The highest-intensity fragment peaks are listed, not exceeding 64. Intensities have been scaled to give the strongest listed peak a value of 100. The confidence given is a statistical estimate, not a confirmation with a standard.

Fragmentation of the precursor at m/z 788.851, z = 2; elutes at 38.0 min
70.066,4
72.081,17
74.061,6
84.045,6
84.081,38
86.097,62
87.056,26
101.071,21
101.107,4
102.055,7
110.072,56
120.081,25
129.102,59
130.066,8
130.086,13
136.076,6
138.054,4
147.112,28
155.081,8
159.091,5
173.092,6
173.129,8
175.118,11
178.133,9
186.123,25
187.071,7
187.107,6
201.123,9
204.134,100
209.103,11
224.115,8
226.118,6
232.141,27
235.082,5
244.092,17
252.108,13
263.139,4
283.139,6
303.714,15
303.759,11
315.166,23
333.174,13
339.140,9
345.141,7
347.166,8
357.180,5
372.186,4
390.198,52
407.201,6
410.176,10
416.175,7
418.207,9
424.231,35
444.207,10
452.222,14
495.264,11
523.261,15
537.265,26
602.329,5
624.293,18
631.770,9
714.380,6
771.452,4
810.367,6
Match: ISNHAEDWSFGEGK
Probability correct: 0.99
PTMs: none; Formula: C69H97N19O24; Theoretical neutral mass: 1575.6954 Da; Bond coverage: 11 of 13; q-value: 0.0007; Precursor neutral mass: 1575.687 Da; Residues whose order the peaks leave open: I1-S2, E6-D7
Interpreted peaks: 147.11 [y1 +K], 204.13 [y2 +G], 333.17 [y3 +E], 390.20 [y4 +G], 537.27 [y5 +F], 624.29 [y6 +S], 810.37 [y7 +W], 631.77 [y11++], 201.12 [b2 +IS], 315.17 [b3 +N], 452.22 [b4 +H], 523.26 [b5 +A], 129.10 [y1-H2O], 130.09 [y1-NH3], 186.12 [y2-H2O], 187.11 [y2-NH3], 372.19 [y4-H2O], 173.13 [a2], 424.23 [a4], 495.26 [a5], 187.07 [int. GE], 209.10 [int. HA], 224.12 [int. NH-CO], 244.09 [int. GEG], 252.11 [int. NH], 339.14 [int. SNH], 410.18 [int. SNHA], 84.05 [E-H2O immonium], 84.08 [K-NH3 immonium], 86.10 [L/I immonium], 87.06 [N immonium], 101.11 [K immonium], 102.06 [E immonium], 110.07 [H immonium], 120.08 [F immonium], 159.09 [W immonium]

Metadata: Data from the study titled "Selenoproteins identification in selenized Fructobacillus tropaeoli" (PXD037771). The biological material was derived from Fructobacillus tropaeoli. Experimental condition: strain: CRL 2034; material: cell-free extract; medium: MRSf; time: 24 h growth; extract: size-exclusion chromatography selenium peak fraction, trypsin digest. The sample was digested using trypsin. Fragment spectra were generated by HCD and measured on Q Exactive HF.